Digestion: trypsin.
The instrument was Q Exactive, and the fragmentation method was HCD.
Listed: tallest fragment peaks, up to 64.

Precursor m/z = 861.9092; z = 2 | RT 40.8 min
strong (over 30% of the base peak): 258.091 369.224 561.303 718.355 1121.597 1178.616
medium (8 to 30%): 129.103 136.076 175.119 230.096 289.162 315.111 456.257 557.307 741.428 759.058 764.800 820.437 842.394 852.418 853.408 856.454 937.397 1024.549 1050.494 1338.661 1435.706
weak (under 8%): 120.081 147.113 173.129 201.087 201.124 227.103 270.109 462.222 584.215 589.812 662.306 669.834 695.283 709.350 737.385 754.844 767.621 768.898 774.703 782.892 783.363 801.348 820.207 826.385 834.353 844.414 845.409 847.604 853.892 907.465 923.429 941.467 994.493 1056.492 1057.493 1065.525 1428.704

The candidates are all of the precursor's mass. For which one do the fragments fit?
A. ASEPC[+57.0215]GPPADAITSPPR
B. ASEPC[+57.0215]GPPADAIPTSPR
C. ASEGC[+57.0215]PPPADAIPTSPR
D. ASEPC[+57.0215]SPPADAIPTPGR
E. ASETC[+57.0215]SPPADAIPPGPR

Answer: A, ASEPC[+57.0215]GPPADAITSPPR.

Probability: 99%
Peak annotations:
175.12: y1
227.10: internal-EP
230.10: internal-PC[+57.0215]-CO
258.09: internal-PC[+57.0215]
270.11: b3-H2O
315.11: internal-PC[+57.0215]G
369.22: y3
456.26: y4
557.31: y5
561.30: y11(2+)
584.22: b6-H2O
589.81: y12(2+)
669.83: y13(2+)
709.35: y14-H2O(2+)
718.36: y14(2+)
741.43: y7
826.39: y16(2+)
853.41: precursor-NH3(2+)
856.45: y8
1024.55: y10
1121.60: y11
1178.62: y12
1338.66: y13
1435.71: y14